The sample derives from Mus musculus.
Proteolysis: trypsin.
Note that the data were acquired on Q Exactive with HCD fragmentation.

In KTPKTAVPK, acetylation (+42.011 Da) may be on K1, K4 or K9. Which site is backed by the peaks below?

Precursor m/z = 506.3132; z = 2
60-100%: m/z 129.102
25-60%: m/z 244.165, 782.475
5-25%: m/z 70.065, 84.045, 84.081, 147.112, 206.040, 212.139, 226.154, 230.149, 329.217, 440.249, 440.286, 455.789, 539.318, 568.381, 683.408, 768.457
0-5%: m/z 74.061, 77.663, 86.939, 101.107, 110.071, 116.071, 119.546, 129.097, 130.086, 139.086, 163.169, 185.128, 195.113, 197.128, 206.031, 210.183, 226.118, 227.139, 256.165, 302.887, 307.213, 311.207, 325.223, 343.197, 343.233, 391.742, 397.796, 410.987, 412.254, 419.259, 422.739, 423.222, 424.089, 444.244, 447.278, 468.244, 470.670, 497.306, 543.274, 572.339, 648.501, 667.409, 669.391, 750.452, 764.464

The modification lies on K4, hence KTPK(ac)TAVPK. Modification at K4 explains b_2 at 230.149, y_7 2+ at 391.742 and y_7 at 782.475; modification at K1 does not. The modification must be on K4, not on K9, to fit y_1 at 147.112, y_2 at 244.165 and b_7 at 768.457.

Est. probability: 0.98
Fragment assignments: P immonium (70.07), T immonium (74.06), K-NH3 immonium (84.08), a_1 (101.11), y_1-H2O (129.10), y_1-NH3 (130.09), y_1 (147.11), b_2-H2O (212.14), y_2-H2O (226.15), y_2-NH3 (227.14), b_2 (230.15), y_2 (244.17), y_3-H2O (325.22), int K(ac)TA (343.20), y_3 (343.23), y_7 2+ (391.74), int PK(ac)TA (440.25), b_4 (497.31), int PK(ac)TAV (539.32), y_6-H2O (667.41), b_6 (669.39), b_7-H2O (750.45), y_7-H2O (764.46), b_7 (768.46), y_7 (782.48)